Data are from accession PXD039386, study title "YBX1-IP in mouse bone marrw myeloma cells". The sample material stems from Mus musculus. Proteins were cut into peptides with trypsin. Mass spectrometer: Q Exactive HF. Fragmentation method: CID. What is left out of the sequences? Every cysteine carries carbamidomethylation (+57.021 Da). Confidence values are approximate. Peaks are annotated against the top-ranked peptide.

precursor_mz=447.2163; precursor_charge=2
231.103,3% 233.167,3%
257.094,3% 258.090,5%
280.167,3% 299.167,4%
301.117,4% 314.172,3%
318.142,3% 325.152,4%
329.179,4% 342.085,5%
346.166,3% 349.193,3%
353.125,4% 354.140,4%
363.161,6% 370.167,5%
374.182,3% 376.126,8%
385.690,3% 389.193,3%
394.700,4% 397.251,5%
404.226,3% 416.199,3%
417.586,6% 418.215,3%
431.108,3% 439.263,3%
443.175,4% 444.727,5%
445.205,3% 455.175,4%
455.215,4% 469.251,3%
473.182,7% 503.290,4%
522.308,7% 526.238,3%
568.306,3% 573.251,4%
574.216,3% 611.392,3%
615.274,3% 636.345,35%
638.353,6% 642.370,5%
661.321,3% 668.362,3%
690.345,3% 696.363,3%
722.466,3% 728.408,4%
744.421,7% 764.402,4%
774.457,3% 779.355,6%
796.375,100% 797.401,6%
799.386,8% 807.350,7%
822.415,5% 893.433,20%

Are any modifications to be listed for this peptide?
Negative.

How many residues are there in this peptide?
Residues: 7.

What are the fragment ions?
522.308: y4, 636.345: y5, 796.375: y6, 258.090: b2, 473.182: b4, 404.226: y3-NH3, 779.355: y6-NH3, 455.175: b4-H2O, 893.433: parent, 376.126: internal-CNT

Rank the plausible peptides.
PCNTFVR
How sure: 95%

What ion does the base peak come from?
The ion at m/z 796.375 is y6, corresponding to the last 6 residues (CNTFVR), charge 1+.

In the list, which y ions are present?
y4, y5 and y6.

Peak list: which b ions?
b2 and b4.

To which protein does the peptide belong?
Keratin, type I cuticular Ha3-I (Krt33a, Q8K0Y2), residues 398 to 404.